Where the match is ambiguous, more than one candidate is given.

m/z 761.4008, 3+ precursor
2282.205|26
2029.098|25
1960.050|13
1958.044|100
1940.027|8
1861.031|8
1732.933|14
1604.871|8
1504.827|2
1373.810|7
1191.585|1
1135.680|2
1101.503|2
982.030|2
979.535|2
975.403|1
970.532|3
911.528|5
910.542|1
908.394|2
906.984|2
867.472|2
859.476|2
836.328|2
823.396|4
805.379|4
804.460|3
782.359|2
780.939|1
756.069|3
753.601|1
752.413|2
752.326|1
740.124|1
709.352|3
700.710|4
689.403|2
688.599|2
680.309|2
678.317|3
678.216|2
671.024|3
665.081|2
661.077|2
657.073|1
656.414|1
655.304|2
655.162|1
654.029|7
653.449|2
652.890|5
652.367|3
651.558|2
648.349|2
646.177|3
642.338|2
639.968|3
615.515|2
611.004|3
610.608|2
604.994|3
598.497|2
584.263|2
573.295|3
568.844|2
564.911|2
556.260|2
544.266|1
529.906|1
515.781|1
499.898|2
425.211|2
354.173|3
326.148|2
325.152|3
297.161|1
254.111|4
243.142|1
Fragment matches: y(9) = 910.542 | y(11) +PK = 1135.680 | y(16) = 1604.871 | y(17) +Q = 1732.933 | y(18) +Q = 1861.031 | y(19) +P = 1958.044 | y(19)^2+ = 979.535 | y(20) +A = 2029.098 | b(3) +(pyro)-QAA = 254.111 | b(4) +A = 325.152 | b(7) +PQQ = 678.317 | b(9) +TE = 908.394 | y(19)-H2O = 1940.027 | y(19)-H2O^2+ = 970.532 | precursor = 2282.205 | internal-PQQ = 354.173 | internal-APQQ = 425.211 | internal-PQQTE = 584.263 | internal-PQQTEA = 655.304
Top hit: (pyro)-QAAAPQQTEAPAPKPAEAKPVAK [fairly high, 90%]
Mods: cyclisation to pyroglutamate on the N-terminus
Elemental formula: C101H164N28O32
Calculated monoisotopic mass: 2281.2066 Da
Error: -11.4 ppm
Cleavages seen: 8 of 22
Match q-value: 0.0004

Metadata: Protease used: trypsin. For these measurements the instrument was timsTOF Pro.